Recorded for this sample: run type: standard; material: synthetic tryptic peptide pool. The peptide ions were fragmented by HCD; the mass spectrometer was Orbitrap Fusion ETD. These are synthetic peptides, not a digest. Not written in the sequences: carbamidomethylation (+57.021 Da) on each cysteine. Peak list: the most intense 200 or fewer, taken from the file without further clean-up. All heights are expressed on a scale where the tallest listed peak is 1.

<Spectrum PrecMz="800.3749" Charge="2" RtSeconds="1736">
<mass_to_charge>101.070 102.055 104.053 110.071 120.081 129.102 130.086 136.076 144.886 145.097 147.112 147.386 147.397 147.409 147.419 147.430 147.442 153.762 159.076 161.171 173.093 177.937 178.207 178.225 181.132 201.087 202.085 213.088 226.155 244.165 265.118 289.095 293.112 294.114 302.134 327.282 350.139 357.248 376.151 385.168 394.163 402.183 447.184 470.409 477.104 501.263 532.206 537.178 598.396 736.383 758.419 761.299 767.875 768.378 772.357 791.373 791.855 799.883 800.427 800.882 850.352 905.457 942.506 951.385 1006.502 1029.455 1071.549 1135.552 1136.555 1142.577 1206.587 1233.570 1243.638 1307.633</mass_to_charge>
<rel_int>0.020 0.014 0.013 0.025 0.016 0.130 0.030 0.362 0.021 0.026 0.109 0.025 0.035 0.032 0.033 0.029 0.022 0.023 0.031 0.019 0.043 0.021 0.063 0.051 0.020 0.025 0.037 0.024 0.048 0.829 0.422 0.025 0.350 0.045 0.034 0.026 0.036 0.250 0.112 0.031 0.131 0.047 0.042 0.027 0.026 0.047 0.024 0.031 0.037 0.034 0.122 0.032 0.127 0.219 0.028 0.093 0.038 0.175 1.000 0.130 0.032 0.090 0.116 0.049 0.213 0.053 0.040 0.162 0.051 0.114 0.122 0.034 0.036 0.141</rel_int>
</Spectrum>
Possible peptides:
1) YETAETM[Oxidation]CQILPK 0.99
Mods: oxidation on M7; Molecular formula: C68H110N16O24S2; Monoisotopic mass: 1598.7320 Da; Bonds covered: 10 of 12; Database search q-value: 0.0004; Specificity: one end was not made by the enzyme; Order taken from the database: Y1-E2, Q9-I10
Peak assignments: 101.070 = Imm-Q; 102.055 = Imm-E; 104.053 = Imm-M; 129.102 = y(1)-H2O; 130.086 = y(1)-NH3; 136.076 = Imm-Y; 145.097 = int(TA-CO); 147.112 = y(1); 173.093 = int(TA); 201.087 = int(AE); 226.155 = y(2)-H2O; 244.165 = y(2); 265.118 = a(2); 289.095 = int(CQ); 293.112 = b(2); 294.114 = b(2) 13C; 302.134 = int(ETA); 357.248 = y(3); 376.151 = b(3)-H2O; 394.163 = b(3); 402.183 = int(CQI); 447.184 = b(4)-H2O; 537.178 = int(TM[Oxidation]CQ); 598.396 = y(5); 758.419 = y(6); 768.378 = p-CH4SO++; 791.373 = p-H2O++; 791.855 = p-NH3++; 905.457 = y(7); 942.506 = y(8)-CH4SO; 1006.502 = y(8); 1071.549 = y(9)-CH4SO; 1135.552 = y(9); 1136.555 = y(9) 13C; 1142.577 = y(10)-CH4SO; 1206.587 = y(10); 1243.638 = y(11)-CH4SO; 1307.633 = y(11)